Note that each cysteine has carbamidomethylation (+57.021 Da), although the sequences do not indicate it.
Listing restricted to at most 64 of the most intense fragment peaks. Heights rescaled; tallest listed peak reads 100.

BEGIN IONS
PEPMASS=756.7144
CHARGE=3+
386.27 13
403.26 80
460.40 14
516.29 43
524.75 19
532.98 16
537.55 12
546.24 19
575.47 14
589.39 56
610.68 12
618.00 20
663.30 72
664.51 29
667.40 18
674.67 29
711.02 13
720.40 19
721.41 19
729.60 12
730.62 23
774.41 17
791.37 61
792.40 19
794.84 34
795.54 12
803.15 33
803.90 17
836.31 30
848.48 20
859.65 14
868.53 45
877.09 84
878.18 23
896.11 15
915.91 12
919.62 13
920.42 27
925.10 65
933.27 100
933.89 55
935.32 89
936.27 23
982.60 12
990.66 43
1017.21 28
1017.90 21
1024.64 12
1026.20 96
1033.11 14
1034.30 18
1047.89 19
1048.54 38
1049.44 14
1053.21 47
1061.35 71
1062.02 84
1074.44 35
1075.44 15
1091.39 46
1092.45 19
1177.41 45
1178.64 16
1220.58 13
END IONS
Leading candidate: VLFQMTAENGEILPDKTFSK
Confidence: 90%
Mods: none
Calculated monoisotopic mass: 2267.1508 Da
Mass error: -13.0 ppm
Explained intensity: 34%
Cleavages seen: 9 of 19
Protein's organism: Saccharomyces cerevisiae
Identified fragments:
y8 935.32
y9 1048.54
y9^2 524.75
y10 1177.41
y10^2 589.39
y11^2 618.00
y12^2 674.67
b6 720.40
b7 791.37
b8 920.42
b9 1034.30
b10 1091.39
b10^2 546.24
b11 1220.58
b11^2 610.68
b12^2 667.40
b18^2 1017.90
b19^2 1062.02
b7 M+1 792.40
y8 M+1 936.27
y9 M+1 1049.44
b10 M+1 1092.45

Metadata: Taxonomy: Saccharomyces cerevisiae. Enzyme used for proteolysis: trypsin. Fragment masses are of low resolution, good to about 0.5 m/z.